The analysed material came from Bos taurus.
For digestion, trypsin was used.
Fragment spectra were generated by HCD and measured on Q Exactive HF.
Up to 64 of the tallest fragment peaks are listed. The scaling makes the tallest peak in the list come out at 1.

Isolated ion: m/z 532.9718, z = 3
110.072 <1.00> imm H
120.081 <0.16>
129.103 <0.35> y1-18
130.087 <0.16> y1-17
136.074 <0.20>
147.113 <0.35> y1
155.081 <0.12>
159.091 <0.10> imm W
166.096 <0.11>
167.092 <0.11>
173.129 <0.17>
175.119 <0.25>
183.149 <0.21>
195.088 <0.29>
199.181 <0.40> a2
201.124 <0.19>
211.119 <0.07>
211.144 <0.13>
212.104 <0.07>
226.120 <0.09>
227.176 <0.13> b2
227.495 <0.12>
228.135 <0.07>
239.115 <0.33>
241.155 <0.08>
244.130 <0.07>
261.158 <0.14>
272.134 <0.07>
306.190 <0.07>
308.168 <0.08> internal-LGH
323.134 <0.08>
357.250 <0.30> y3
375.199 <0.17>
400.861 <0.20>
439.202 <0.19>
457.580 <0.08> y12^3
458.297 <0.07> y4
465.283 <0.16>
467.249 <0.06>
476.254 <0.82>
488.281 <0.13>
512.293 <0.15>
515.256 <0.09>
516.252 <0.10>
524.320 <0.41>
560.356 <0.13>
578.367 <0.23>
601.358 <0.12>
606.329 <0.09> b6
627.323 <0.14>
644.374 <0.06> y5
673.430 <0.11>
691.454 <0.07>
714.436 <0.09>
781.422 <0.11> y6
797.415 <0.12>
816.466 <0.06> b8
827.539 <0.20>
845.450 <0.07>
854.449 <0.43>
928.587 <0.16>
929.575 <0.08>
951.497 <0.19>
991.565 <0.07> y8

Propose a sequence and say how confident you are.
LLGHGQPLHWTPLK
Certainty: almost certain